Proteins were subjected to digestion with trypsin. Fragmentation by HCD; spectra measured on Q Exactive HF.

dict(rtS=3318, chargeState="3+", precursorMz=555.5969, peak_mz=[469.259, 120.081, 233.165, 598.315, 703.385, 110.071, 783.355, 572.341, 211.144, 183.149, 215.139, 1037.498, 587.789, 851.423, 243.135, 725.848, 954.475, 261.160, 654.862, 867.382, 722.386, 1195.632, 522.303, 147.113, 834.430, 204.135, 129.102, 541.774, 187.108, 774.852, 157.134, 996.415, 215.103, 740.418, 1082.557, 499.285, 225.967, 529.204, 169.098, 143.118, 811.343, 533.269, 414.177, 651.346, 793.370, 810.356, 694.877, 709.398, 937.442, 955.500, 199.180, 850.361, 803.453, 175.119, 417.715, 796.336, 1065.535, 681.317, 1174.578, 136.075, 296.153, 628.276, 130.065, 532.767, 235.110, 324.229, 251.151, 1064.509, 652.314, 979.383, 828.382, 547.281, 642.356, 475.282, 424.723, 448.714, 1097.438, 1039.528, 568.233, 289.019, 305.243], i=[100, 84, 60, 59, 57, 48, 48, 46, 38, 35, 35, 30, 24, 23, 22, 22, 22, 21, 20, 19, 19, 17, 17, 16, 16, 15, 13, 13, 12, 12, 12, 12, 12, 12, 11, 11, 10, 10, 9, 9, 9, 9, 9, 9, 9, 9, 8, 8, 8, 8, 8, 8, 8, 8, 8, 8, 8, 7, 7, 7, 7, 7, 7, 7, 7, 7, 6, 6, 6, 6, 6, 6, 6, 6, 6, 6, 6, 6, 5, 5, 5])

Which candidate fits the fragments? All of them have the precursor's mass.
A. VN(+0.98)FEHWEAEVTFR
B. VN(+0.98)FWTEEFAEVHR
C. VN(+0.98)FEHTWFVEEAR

Candidate A. b and y ions matched to peaks: 13 for A, 5 for B and 9 for C.

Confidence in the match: 99%
Identified fragments: 175.119 [y(1)], 522.303 [y(4)], 651.346 [y(5)], 722.386 [y(6)], 851.423 [y(7)], 1037.498 [y(8)], 1174.578 [y(9)], 587.789 [y(9)^2], 652.314 [y(10)^2], 725.848 [y(11)^2], 783.355 [y(12)^2], 215.103 [b(2)], 628.276 [b(5)], 774.852 [y(12)-17^2], 796.336 [b(6)-18], 996.415 [b(8)-18], 187.108 [a(2)], 414.177 [int FEH], 529.204 [int N(+0.98)FEH], 110.071 [Imm-H], 120.081 [Imm-F]